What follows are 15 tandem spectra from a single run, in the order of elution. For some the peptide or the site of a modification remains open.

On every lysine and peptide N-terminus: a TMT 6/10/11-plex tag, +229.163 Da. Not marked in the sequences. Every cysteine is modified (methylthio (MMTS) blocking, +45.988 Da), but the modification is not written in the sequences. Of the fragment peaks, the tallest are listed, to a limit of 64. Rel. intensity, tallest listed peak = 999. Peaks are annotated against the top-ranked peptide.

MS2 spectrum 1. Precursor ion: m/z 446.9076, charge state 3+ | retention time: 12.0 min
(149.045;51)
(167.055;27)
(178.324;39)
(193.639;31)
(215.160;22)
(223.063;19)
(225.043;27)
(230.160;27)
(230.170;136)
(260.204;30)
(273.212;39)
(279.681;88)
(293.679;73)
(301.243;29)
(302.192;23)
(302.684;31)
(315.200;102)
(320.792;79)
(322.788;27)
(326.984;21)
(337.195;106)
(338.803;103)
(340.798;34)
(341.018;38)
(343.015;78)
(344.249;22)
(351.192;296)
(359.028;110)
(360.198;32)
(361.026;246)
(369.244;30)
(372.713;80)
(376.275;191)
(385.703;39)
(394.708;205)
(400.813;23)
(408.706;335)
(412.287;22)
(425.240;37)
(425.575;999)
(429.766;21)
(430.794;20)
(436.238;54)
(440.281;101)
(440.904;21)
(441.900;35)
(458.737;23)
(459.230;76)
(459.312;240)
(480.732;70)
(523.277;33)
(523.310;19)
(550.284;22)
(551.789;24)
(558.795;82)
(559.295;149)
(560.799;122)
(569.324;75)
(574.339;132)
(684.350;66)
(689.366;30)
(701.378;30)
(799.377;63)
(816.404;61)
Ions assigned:
ion	m/z
y1+	376.275
y2+	523.310
b1++	193.639
b3++	293.679
b4+	701.378
b4++	351.192
b5+	816.404
b5++	408.706
y2-CH4SO+	459.312
y3-CH4SO+	574.339
y4-CH4SO+	689.366
b2-NH3+	440.281
b3-NH3+	569.324
b4-NH3+	684.350
b5-NH3+	799.377
p-CH4SO+++	425.575
p-H2O+++	440.904
tag ion	230.170
Candidates:
1. RAEDDM[+15.9949]K (prob. 99%)

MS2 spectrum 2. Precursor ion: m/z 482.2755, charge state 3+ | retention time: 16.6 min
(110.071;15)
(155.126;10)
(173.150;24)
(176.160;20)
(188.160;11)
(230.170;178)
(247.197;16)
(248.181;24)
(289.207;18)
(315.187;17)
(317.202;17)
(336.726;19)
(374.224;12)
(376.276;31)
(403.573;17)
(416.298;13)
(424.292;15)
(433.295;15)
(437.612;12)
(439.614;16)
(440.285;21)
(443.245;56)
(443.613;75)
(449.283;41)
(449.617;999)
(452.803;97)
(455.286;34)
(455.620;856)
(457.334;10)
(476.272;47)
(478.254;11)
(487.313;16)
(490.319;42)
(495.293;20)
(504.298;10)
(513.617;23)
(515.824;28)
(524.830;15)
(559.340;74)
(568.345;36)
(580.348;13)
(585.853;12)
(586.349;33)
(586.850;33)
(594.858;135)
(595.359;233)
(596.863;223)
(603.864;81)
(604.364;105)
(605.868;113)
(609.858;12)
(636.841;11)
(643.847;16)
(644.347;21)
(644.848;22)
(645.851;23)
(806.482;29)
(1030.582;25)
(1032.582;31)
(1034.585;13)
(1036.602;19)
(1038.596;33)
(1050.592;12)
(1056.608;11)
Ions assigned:
ion	m/z
y1+	376.276
y2+	433.295
y3+	490.319
y4++	424.292
y5++	452.803
b1+	317.202
b2+	374.224
b5++	478.254
y6-H3PO4++	487.313
y7-H3PO4++	515.824
b3-H3PO4+	443.245
a1+	289.207
p-H3PO4+++	449.617
p-H2O+++	476.272
tag ion	230.170
Candidates:
1. SGS[+79.9663]GKGGK (prob. 99%)

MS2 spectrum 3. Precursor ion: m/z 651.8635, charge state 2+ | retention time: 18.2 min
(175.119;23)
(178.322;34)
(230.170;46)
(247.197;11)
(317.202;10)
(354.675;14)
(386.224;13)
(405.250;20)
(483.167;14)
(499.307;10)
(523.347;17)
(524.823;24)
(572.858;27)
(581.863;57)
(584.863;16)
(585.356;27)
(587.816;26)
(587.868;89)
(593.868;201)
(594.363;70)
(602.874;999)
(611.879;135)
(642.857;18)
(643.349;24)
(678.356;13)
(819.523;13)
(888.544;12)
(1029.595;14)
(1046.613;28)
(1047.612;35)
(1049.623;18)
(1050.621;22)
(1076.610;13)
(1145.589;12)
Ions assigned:
ion	m/z
y1+	175.119
y5+	819.523
b1+	317.202
y6-H3PO4+	888.544
b2-H3PO4+	386.224
b3-H3PO4+	499.307
p-H3PO4++	602.874
p-H2O++	642.857
p-NH3++	643.349
tag ion	230.170
Candidates:
1. SS[+79.9663]ISSKR (prob. 95%)

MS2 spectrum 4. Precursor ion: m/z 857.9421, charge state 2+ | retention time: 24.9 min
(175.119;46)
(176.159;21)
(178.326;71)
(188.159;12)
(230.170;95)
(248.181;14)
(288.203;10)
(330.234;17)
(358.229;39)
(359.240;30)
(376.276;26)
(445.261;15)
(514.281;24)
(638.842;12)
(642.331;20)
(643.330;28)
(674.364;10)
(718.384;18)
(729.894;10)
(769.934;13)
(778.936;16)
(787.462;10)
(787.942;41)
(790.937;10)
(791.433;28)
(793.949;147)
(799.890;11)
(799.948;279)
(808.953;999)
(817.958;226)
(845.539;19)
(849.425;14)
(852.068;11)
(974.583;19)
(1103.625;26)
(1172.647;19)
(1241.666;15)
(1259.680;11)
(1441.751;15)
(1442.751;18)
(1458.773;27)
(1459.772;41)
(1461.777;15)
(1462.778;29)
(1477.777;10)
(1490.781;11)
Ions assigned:
ion	m/z
y1+	175.119
y2+	288.203
y3+	359.240
y5+	845.539
y6+	974.583
y7+	1103.625
b1+	358.229
b2+	445.261
y8-H3PO4+	1172.647
y9-H3PO4+	1259.680
b3-H3PO4+	514.281
b4-H3PO4+	643.330
a1+	330.234
p-H3PO4++	808.953
p-NH3++	849.425
tag ion	230.170
Candidates:
1. QSS[+79.9663]EEKEAIR (prob. 98%)

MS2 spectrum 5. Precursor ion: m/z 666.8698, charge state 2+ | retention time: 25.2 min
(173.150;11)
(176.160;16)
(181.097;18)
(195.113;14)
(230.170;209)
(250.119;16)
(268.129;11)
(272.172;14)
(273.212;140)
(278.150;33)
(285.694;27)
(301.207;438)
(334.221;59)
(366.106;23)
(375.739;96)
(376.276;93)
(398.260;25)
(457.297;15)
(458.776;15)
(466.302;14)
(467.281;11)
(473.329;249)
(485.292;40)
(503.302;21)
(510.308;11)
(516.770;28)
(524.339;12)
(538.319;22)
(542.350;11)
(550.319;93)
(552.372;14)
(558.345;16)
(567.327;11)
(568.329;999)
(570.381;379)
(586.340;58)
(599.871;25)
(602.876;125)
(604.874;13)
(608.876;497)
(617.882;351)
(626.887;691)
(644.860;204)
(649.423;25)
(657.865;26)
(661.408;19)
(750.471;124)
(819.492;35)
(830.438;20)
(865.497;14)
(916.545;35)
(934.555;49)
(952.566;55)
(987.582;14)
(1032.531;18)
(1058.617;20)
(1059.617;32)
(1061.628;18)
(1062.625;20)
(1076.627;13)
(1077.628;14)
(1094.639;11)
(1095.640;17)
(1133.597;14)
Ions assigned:
ion	m/z
y1+	376.276
y2+	473.329
y3+	570.381
y4++	334.221
y7+	1032.531
y7++	516.770
b1+	301.207
b2+	398.260
b3+	485.292
y3-H2O+	552.372
y4-H2O+	649.423
y5-H3PO4+	750.471
y5-H2O+	830.438
y5-H3PO4++	375.739
y7-H3PO4+	934.555
b3-H2O+	467.281
b4-H3PO4+	568.329
a1+	273.212
a3+	457.297
p-H3PO4++	617.882
p-H2O++	657.865
int. PP	195.113
int. PST[+79.9663]	366.106
tag ion	230.170
Candidates:
1. APST[+79.9663]PPPK (prob. 99%)

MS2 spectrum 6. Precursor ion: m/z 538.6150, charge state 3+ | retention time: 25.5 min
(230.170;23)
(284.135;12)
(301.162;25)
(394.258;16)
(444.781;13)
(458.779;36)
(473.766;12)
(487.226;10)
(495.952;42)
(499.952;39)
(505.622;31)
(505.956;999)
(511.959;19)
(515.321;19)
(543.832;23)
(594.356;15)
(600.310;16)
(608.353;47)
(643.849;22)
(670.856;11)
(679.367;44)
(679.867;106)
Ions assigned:
ion	m/z
b3++	394.258
b4++	458.779
b5++	515.321
b6++	543.832
b7++	608.353
y3-H3PO4+	301.162
y5-H3PO4+	487.226
y6-H3PO4+	600.310
p-H3PO4+++	505.956
tag ion	230.170
Candidates:
1. AKEELGEGS[+79.9663]R (prob. 99%)

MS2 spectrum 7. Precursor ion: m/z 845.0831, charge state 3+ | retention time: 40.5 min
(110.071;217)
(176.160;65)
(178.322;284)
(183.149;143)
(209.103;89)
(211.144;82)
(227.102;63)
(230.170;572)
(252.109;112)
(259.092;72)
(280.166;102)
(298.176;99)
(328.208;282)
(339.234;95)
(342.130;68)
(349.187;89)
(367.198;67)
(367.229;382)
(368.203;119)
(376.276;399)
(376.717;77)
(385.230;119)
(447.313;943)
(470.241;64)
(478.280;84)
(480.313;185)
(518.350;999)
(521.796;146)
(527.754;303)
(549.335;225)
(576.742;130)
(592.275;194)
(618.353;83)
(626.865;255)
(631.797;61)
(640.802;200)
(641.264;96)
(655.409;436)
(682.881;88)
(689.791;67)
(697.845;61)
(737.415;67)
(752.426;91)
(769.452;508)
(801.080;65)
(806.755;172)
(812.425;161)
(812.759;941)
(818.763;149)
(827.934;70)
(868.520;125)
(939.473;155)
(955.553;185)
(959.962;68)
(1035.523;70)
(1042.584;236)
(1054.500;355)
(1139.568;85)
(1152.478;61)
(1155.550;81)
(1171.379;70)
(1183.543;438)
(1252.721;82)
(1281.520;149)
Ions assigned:
ion	m/z
y1+	376.276
y2+	447.313
y3+	518.350
y4+	655.409
y4++	328.208
y5+	769.452
y5++	385.230
y6+	868.520
y7+	955.553
y7++	478.280
y8+	1042.584
y8++	521.796
y10+	1252.721
y10++	626.865
b1+	367.229
b2+	480.313
b8+	1152.478
b8++	576.742
b9+	1281.520
b9++	641.264
b10++	689.791
y5-NH3+	752.426
y5-NH3++	376.717
y10-NH3++	618.353
b3-H3PO4+	549.335
b5-H3PO4+	737.415
b7-H3PO4+	939.473
b7-H3PO4++	470.241
b8-H3PO4+	1054.500
b8-H3PO4++	527.754
b9-H3PO4+	1183.543
b9-H3PO4++	592.275
b10-H3PO4++	640.802
a1+	339.234
p-H3PO4+++	812.425
int. PL-CO	183.149
int. HA	209.103
int. PL	211.144
int. EP	227.102
int. NH	252.109
int. PLS-H2O	280.166
int. PLS	298.176
int. DEP	342.130
immonium H	110.071
tag ion	230.170
Candidates:
1. HLS[+79.9663]STSDDEPLSSVNHAAK (prob. 40%)
2. HLSS[+79.9663]TSDDEPLSSVNHAAK (prob. 25%)
3. HLSST[+79.9663]SDDEPLSSVNHAAK (prob. 15%)
4. HLSSTS[+79.9663]DDEPLSSVNHAAK (prob. 15%)

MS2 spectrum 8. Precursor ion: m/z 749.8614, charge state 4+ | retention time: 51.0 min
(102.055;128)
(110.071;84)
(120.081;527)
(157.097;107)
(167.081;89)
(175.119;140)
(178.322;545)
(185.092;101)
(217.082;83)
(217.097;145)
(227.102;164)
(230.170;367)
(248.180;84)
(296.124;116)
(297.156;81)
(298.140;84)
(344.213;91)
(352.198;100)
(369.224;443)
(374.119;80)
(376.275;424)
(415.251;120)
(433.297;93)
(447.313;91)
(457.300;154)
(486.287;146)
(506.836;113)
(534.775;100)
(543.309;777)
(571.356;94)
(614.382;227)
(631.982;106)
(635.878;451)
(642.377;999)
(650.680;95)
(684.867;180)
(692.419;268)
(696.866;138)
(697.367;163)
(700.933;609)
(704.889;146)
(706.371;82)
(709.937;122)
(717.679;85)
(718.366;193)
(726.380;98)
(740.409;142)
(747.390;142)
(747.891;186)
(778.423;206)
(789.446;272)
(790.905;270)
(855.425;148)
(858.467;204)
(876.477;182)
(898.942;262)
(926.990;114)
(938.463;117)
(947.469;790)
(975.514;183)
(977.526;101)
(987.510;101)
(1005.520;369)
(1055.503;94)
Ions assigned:
ion	m/z
y1+	175.119
y3+	369.224
y6+	726.380
y9++	534.775
b1+	344.213
b2+	415.251
b3+	486.287
b4+	543.309
b5+	642.377
b6+	789.446
b7+	876.477
b8+	1005.520
y3-NH3+	352.198
y13-H3PO4++	696.866
y14-H3PO4++	747.390
y15-H3PO4++	790.905
y16-H3PO4++	855.425
y17-H3PO4++	898.942
y18-H3PO4++	947.469
y20-H3PO4++	1055.503
b7-H2O+	858.467
b8-H2O+	987.510
a5+	614.382
a8+	977.526
int. GV	157.097
int. PS-H2O	167.081
int. PS	185.092
int. SE	217.082
int. EP	227.102
immonium E	102.055
immonium F	120.081
tag ion	230.170
y13-H3PO4++ isotope	697.367
y14-H3PO4++ isotope	747.891
Candidates:
1. NAAGVFSEPSESTGAIT[+79.9663]ARDEVEPPR (prob. 95%)

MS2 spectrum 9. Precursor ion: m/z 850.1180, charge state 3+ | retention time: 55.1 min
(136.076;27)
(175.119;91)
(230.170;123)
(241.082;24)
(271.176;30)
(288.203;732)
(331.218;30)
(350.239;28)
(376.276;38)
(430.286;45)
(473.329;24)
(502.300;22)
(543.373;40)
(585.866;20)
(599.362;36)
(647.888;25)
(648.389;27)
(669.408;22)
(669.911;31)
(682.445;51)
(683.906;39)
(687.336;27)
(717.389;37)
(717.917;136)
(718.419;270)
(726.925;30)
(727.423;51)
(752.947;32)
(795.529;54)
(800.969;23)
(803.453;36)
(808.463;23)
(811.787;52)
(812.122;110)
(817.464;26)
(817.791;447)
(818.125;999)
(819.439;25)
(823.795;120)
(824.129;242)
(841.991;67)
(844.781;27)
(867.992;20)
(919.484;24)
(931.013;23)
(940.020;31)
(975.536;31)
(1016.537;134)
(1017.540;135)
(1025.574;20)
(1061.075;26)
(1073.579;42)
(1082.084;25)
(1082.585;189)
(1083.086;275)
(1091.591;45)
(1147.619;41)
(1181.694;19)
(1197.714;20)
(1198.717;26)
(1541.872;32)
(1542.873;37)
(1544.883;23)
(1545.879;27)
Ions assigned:
ion	m/z
y1+	175.119
y2+	288.203
y4+	502.300
y7+	717.389
y9+	919.484
y10+	1016.537
b1+	331.218
b2+	430.286
b3+	543.373
b4++	350.239
b10+	1197.714
b10++	599.362
b11++	647.888
y2-NH3+	271.176
b4-NH3+	682.445
b5-NH3+	795.529
b13-H3PO4++	717.917
b21-H3PO4++	1082.084
p-H3PO4+++	817.464
tag ion	230.170
b11++ isotope	648.389
y10+ isotope	1017.540
b10+ isotope	1198.717
Candidates:
1. TVIRLPSGSGPAS[+79.9663]PTTGSAVDIR (prob. 99%)

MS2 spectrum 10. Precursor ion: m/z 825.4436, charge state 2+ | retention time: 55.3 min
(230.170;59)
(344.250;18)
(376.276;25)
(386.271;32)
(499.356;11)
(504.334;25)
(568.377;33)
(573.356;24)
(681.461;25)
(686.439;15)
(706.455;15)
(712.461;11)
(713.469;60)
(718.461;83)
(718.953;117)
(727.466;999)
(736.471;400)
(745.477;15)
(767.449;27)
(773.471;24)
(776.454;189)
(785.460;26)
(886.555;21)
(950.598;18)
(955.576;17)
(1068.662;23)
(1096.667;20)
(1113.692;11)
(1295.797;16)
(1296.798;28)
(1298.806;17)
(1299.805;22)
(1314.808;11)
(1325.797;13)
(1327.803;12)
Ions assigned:
ion	m/z
y1+	376.276
y2+	504.334
b1+	386.271
b2+	499.356
y3-H3PO4+	573.356
y4-H3PO4+	686.439
y5-H3PO4+	773.471
y6-H3PO4+	886.555
b3-H3PO4+	568.377
b4-H3PO4+	681.461
p-H3PO4++	776.454
tag ion	230.170
Candidates:
1. RLS[+79.9663]LSLS[+79.9663]QK (prob. 90%)
2. RLS[+79.9663]LS[+79.9663]LSQK (prob. 10%)

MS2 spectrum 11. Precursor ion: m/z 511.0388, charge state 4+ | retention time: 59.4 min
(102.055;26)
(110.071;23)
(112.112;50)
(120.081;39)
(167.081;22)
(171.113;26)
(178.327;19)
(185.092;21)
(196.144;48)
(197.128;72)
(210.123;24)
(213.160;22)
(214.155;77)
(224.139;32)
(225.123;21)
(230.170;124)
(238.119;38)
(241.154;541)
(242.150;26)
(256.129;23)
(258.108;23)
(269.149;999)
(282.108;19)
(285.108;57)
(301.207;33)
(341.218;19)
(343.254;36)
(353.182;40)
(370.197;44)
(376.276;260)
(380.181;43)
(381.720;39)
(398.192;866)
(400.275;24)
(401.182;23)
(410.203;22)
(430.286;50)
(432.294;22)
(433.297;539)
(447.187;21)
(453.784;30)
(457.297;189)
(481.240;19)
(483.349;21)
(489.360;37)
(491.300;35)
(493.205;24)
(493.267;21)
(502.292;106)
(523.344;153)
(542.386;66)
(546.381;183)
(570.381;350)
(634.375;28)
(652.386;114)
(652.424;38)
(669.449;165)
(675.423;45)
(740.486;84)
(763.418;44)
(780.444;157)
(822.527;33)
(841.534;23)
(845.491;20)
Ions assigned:
ion	m/z
y1+	376.276
y2+	433.297
y3+	546.381
y4+	675.423
b1+	301.207
b2+	400.275
b3+	457.297
b4+	570.381
b5+	669.449
b6+	740.486
b7+	841.534
y6-H2O+	845.491
a4+	542.386
int. GIVA	341.218
immonium E	102.055
tag ion	230.170
Candidates:
1. AVGIVATT[+79.9663]GVSTEIGK (prob. 65%)
2. AVGIVATTGVS[+79.9663]TEIGK (prob. 20%)
3. AVGIVAT[+79.9663]TGVSTEIGK (prob. 10%)
4. AVGIVATTGVST[+79.9663]EIGK (prob. 5%)

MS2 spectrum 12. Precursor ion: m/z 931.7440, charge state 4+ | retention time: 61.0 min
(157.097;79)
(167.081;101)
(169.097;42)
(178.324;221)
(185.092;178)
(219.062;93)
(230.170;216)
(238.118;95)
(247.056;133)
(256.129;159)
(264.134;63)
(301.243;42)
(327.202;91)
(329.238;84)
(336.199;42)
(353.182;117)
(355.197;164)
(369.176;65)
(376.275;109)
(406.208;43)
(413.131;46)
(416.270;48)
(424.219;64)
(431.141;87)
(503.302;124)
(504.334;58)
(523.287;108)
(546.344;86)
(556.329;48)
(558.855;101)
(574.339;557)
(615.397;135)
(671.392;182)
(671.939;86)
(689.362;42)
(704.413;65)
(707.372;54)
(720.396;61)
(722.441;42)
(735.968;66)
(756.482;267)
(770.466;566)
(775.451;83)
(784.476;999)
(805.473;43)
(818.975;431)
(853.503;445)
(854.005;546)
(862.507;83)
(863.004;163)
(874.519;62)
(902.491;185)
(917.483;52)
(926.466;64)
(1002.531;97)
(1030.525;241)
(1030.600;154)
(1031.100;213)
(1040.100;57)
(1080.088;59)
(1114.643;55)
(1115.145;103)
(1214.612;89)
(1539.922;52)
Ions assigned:
ion	m/z
y1+	376.275
y2+	504.334
y4+	704.413
y5+	775.451
y6+	874.519
y10+	1539.922
y10++	770.466
y12++	902.491
b1+	329.238
b2+	416.270
b3+	503.302
b4+	574.339
b5+	671.392
b6+	784.476
b8+	1030.525
b10+	1214.612
y12-H3PO4++	853.503
y16-H3PO4++	1030.600
y18-H3PO4++	1114.643
b4-H2O+	556.329
a1+	301.243
a4+	546.344
a6+	756.482
a8+	1002.531
int. PS-CO	157.097
int. PS-H2O	167.081
int. AP	169.097
int. PS	185.092
int. PC-CO	219.062
int. SAP-H2O	238.118
int. PC	247.056
int. SAP	256.129
int. PSPA	353.182
int. PSAV	355.197
int. PSPS	369.176
int. PAPSA	424.219
int. PCPS	431.141
int. PAPSAV	523.287
tag ion	230.170
y12-H3PO4++ isotope	854.005
y16-H3PO4++ isotope	1031.100
y18-H3PO4++ isotope	1115.145
Candidates:
1. VSSAPIPCPSPSPAPSAVPS[+79.9663]PPKNVAAEQK (prob. 98%)

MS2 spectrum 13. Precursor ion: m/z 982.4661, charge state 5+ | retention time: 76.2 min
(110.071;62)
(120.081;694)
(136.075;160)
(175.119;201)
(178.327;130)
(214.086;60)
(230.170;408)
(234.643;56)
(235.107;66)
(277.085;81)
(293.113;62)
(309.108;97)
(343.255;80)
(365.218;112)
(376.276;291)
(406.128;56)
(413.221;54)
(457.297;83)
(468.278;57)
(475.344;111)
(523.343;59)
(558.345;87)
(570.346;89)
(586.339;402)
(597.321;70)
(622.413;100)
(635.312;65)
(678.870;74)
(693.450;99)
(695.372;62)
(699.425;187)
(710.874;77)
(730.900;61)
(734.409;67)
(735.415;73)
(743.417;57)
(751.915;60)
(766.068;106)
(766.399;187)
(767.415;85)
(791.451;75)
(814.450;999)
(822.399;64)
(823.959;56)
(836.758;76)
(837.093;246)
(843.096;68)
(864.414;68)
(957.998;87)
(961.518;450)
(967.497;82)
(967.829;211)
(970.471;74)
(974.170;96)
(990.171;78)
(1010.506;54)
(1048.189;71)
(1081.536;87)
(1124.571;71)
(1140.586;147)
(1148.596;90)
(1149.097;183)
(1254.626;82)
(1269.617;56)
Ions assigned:
ion	m/z
y1+	175.119
y3+	468.278
y3++	234.643
y4+	597.321
y6++	413.221
b1+	343.255
b2+	457.297
b3+	586.339
b4+	699.425
b5+	814.450
b6+	961.518
y9-H3PO4+	1140.586
y14-H3PO4++	864.414
y17-H3PO4++	1148.596
y19-H3PO4++	1254.626
a3+	558.345
int. YE	293.113
int. PDK	570.346
immonium H	110.071
immonium F	120.081
immonium Y	136.075
tag ion	230.170
y17-H3PO4++ isotope	1149.097
Candidates:
1. LNEIDFYEAFMEEPMTIPDKPNSEEEIVS[+79.9663]FVEEHRR (prob. 70%)
2. LNEIDFYEAFMEEPMTIPDKPNS[+79.9663]EEEIVSFVEEHRR (prob. 20%)

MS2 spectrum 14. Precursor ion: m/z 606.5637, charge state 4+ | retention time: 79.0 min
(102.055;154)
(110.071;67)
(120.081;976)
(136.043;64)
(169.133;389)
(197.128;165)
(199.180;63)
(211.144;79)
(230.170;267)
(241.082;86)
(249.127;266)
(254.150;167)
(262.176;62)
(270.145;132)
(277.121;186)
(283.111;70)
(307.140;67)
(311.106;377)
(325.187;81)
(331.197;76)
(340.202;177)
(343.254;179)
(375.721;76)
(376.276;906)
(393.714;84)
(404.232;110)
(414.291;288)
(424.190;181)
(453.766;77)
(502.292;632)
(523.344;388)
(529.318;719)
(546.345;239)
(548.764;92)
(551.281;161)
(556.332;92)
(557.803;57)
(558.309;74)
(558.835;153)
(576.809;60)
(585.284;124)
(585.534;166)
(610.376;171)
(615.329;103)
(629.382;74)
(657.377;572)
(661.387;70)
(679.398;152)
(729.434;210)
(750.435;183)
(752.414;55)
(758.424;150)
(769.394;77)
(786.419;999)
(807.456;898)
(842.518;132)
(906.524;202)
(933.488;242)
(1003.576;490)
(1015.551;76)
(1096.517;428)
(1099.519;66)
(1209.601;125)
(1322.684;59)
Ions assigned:
ion	m/z
y1+	376.276
y2+	523.344
y2++	262.176
y3+	610.376
y8++	551.281
b1+	343.254
b2+	414.291
y4-H3PO4+	679.398
y4-H3PO4++	340.202
y5-H3PO4+	750.435
y5-H3PO4++	375.721
y6-H3PO4+	807.456
y6-H3PO4++	404.232
y7-H3PO4+	906.524
y7-H3PO4++	453.766
y8-H3PO4+	1003.576
y8-H3PO4++	502.292
y9-H3PO4++	558.835
int. PV-CO	169.133
int. PV	197.128
int. LP	211.144
int. PVG	254.150
int. PVGA	325.187
immonium E	102.055
immonium F	120.081
tag ion	230.170
Candidates:
1. LAM[+15.9949]QEFMILPVGAS[+79.9663]SFK (prob. 55%)
2. LAMQEFM[+15.9949]ILPVGAS[+79.9663]SFK (prob. 30%)

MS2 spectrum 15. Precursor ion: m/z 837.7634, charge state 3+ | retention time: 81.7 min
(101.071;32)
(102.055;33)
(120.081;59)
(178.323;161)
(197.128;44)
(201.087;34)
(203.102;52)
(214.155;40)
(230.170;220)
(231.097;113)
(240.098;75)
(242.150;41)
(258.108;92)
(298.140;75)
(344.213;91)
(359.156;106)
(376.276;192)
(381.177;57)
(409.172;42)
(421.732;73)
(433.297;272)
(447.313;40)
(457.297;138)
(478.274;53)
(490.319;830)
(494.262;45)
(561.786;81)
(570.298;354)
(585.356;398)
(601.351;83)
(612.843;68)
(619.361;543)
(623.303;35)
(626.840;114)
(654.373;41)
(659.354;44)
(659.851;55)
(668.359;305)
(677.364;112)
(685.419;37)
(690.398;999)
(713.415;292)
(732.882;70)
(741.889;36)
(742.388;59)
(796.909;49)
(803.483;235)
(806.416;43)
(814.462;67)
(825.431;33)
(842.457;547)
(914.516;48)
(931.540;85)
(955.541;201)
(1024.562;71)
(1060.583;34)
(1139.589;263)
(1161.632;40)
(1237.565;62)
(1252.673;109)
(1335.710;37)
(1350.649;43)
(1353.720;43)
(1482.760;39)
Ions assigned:
ion	m/z
y1+	376.276
y2+	433.297
y3+	490.319
y4+	619.361
y5+	690.398
y6+	803.483
y7+	931.540
y8+	1060.583
y9+	1161.632
b1+	344.213
b2+	457.297
b3+	585.356
b4+	713.415
b5+	842.457
b6+	955.541
b8+	1237.565
b9+	1350.649
y4-H2O+	601.351
y7-NH3+	914.516
b5-NH3+	825.431
b7-H3PO4+	1024.562
b8-H3PO4+	1139.589
b9-H3PO4+	1252.673
b10-H3PO4+	1353.720
b11-H3PO4+	1482.760
a4+	685.419
a5+	814.462
int. AE	201.087
int. TE-CO	203.102
int. LQ-CO	214.155
int. TE	231.097
int. QE-H2O	240.098
int. LQ	242.150
int. QE	258.108
int. TEQ	359.156
immonium Q	101.071
immonium E	102.055
tag ion	230.170
Candidates:
1. NLQQEIS[+79.9663]DLTEQIAEGGK (prob. 99%)

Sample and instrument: Organism of origin: Mus musculus. The sample: strain: C57BL/6J; material: quadriceps muscle; extract: TiO2 phosphopeptide enrichment (acetyl-lysine flow-through); sex: male; mixed groups: young, aged, aged + Corylin, pooled reference. The proteins were cleaved with trypsin. Spectra were acquired on Orbitrap Fusion Lumos.